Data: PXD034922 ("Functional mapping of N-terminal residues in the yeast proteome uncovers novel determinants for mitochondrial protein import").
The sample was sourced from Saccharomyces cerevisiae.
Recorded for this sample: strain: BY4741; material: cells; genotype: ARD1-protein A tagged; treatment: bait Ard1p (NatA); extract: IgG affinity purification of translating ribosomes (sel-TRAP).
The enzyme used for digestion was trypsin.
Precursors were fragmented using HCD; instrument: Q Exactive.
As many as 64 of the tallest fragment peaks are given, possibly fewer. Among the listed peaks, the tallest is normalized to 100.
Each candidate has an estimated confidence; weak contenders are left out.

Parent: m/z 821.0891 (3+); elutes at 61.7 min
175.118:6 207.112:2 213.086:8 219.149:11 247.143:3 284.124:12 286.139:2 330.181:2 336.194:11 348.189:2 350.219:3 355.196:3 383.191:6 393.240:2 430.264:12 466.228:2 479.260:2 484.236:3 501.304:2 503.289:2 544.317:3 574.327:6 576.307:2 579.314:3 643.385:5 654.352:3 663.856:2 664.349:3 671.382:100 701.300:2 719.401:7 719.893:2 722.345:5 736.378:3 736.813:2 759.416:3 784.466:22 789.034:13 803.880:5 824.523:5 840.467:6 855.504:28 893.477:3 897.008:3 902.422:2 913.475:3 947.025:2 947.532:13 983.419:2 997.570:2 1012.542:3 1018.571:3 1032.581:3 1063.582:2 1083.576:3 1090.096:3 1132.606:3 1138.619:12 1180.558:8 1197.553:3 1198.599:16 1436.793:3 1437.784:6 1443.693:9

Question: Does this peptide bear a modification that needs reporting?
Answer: No reportable modification.

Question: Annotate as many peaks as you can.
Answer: y(1) at 175.118, a(2) at 219.149, b(2) at 247.143, internal VAD at 286.139, b(3)-H2O at 330.181, y(6)++ at 336.194, b(3) at 348.189, y(4) at 503.289, y(5) at 574.327, y(6)-NH3 at 654.352, y(6) at 671.382, b(13)++ at 722.345, y(7) at 784.466, b(14)++ at 803.880, y(8) at 855.504, b(8) at 913.475, b(9) at 1012.542, y(9) at 1018.571, b(10) at 1083.576, y(10) at 1132.606, b(11) at 1198.599, b(13) at 1443.693

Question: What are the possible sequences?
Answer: FVTISVHEVADMNYAIPANTIR
Confidence in the match: 0.99

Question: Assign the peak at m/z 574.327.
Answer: m/z 574.327 is y(5): the last 5 residues (ANTIR), charge 1+.

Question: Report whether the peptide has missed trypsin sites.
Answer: None were missed.